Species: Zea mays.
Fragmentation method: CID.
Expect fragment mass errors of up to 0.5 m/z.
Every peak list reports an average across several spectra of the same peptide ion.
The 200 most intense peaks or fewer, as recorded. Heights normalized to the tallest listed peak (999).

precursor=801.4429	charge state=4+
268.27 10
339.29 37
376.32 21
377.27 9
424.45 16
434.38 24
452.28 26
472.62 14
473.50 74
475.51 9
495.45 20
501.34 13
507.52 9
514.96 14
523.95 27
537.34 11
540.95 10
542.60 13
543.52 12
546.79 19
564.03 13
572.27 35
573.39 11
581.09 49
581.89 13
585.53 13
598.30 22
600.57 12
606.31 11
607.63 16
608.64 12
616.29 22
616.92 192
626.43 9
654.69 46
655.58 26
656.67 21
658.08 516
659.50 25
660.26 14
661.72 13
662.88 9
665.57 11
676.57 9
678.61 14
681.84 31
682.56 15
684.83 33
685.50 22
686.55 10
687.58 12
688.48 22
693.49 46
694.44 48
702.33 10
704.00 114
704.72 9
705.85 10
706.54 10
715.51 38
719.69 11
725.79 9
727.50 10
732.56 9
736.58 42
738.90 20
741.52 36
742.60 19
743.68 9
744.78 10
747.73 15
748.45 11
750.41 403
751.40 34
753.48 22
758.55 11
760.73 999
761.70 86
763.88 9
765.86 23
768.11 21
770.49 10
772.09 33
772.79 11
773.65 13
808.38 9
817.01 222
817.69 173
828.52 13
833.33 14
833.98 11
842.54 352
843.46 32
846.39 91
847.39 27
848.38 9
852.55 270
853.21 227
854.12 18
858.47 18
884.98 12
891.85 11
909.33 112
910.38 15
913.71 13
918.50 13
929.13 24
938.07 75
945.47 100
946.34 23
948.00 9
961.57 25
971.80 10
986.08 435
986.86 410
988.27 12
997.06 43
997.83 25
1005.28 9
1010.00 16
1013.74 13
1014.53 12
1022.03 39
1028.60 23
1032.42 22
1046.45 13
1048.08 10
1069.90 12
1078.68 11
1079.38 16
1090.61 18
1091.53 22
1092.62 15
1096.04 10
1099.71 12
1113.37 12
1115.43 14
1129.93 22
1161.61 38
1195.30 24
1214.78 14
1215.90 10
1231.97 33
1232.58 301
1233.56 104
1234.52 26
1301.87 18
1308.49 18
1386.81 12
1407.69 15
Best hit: [+229.1629]-ALEGDMVTDAPGIALPPVFGAPIRPDVVR - secure
Share of listed intensity explained: 56%; Bond coverage: 10 of 28; Order not shown by the fragments: A1-D5, T8-D9, P11-G12, P16-I23, R24-R29
Matched peaks: y14^2+ 760.73, y19^3+ 658.08, y19^2+ 986.08, b13^2+ 750.41, b15^2+ 842.54, b10 1232.58, y16^2+ 852.55, y15^2+ 817.01, b10^2+ 616.92, y17^2+ 909.33, b10 M+1 1233.56, b7 945.47, b6 846.39, b5 715.51, b9 1161.61, y6 741.52, b6 M+1 847.39, b8-H2O 1028.60, b7 M+1 946.34, y6 M+1 742.60